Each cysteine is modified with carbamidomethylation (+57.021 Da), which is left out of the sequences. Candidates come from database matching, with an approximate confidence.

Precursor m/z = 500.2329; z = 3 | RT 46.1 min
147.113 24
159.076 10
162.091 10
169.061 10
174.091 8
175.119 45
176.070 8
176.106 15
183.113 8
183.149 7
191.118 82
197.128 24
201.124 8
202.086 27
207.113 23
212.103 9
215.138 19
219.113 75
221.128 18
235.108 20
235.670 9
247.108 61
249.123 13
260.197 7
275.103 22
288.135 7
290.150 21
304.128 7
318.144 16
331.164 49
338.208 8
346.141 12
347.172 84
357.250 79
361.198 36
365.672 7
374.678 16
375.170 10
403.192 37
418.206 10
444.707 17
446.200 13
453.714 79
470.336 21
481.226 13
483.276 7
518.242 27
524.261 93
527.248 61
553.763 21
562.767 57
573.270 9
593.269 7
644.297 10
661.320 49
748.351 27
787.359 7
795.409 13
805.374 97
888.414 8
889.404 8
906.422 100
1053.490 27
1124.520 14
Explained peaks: 175.119 is y1, 361.198 is y2, 524.261 is y3, 661.320 is y4, 331.164 is y4²⁺, 748.351 is y5, 374.678 is y5²⁺, 805.374 is y6, 403.192 is y6²⁺, 906.422 is y7, 453.714 is y7²⁺, 1053.490 is y8, 527.248 is y8²⁺, 1124.520 is y9, 562.767 is y9²⁺, 644.297 is y10²⁺, 481.226 is y12³⁺, 212.103 is b3, 375.170 is b4, 446.200 is b5, 593.269 is b6, 365.672 is y5-H2O²⁺, 787.359 is y6-H2O, 888.414 is y7-H2O, 444.707 is y7-H2O²⁺, 518.242 is y8-H2O²⁺, 553.763 is y9-H2O²⁺, 347.172 is a4, 418.206 is a5, 159.076 is internal TG, 191.118 is internal AF-CO, 207.113 is internal YA-CO, 219.113 is internal AF, 221.128 is internal FT-CO, 235.108 is internal YA, 247.108 is internal T[Dehydrated]Y, 249.123 is internal FT, 318.144 is internal AT[Dehydrated]Y
Possible sequences:
#1 GAT[Dehydrated]YAFTGSHYWR (0.85)
#2 another sequence or form (0.15)
PTMs: dehydration on T3 | Formula: C71H91N19O18 | Theoretical neutral mass: 1497.6789 Da | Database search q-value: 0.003 | Protein match: Hemopexin (Hpx, Q91X72) | Position in protein: 270-282 | Organism: Mus musculus | Observed mass: 1497.677 Da | Order not fixed by the main ion series: A2-T3

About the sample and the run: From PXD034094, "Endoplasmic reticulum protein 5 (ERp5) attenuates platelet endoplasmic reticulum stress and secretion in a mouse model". Taxonomy: Mus musculus. Sample details: genotype: wild type; material: platelet releasate; treatment: thrombin 0.5 U/ml; time: 5 min; sex: male. The protease here was trypsin. The measurements used Q Exactive HF as the mass spectrometer and HCD for fragmentation.